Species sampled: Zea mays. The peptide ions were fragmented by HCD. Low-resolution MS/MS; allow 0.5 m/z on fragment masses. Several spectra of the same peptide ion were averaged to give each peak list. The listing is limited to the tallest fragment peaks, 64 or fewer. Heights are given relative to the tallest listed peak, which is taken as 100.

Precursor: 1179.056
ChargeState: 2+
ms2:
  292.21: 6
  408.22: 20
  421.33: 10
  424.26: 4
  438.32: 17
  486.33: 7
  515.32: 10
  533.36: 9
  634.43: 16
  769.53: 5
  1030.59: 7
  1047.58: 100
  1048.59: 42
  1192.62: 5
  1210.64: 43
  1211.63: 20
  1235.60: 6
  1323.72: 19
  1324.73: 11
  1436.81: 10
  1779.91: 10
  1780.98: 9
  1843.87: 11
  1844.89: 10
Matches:
1. GPVEMPYM[Oxidation]LLYPNTSDVTGEK - 0.65
2. GPVEM[Oxidation]PYMLLYPNTSDVTGEK - 0.25
The site of the modification is ambiguous.
Peak identities (first sequence):
a5: 486.33
y5-18 or y10-18(2+): 515.32
y5: 533.36
y10-17: 1030.59
y10: 1047.58
y10 13C: 1048.59
y11-18: 1192.62
y11: 1210.64
y11 13C: 1211.63
y12: 1323.72
y12 13C: 1324.73
y13: 1436.81
y16: 1843.87
y16 13C: 1844.89